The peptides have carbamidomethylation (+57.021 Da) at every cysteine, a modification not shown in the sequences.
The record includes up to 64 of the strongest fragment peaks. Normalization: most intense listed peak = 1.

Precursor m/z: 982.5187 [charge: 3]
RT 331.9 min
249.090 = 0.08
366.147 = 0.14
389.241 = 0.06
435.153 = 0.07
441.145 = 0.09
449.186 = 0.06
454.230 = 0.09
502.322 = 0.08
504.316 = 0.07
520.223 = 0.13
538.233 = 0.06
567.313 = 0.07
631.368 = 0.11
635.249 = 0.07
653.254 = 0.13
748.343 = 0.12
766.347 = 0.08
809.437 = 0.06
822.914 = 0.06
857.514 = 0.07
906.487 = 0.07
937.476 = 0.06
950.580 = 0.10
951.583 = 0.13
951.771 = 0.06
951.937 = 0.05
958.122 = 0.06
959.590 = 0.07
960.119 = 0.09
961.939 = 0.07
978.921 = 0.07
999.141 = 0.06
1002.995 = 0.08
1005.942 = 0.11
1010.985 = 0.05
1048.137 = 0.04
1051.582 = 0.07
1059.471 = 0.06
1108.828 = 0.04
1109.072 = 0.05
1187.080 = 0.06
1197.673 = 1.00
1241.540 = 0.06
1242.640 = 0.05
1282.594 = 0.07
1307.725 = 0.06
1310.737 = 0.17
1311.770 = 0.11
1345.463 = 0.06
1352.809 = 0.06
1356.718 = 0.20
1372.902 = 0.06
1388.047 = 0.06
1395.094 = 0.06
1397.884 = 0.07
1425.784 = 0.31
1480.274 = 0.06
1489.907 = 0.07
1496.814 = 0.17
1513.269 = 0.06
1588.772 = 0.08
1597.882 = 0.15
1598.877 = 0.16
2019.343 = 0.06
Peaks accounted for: 389.241 -> y3 +LEK | 502.322 -> y4 +L | 631.368 -> y5 +E | 1197.673 -> y10 | 1310.737 -> y11 +L | 1425.784 -> y12 +D | 1496.814 -> y13 +A | 1597.882 -> y14 +T | 937.476 -> y16-H2O 2+ | 366.147 -> internal AFM(+15.99) | 435.153 -> internal M(+15.99)TAD | 454.230 -> internal LPNE | 567.313 -> internal PNELI | 1598.877 -> y14 M+1
What it could be:
* PEEISVTVKAFM(+15.99)TADLPNELIELLEK (90%)
PTMs: oxidation on M12; Mass error: -0.4 ppm; Explained intensity: 42%

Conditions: The sample originates from Homo sapiens. Conditions of this sample: material: cell lysate tryptic digest; method: 1D RP UHPLC-MS/MS, 360 min gradient. The fragments were produced by HCD.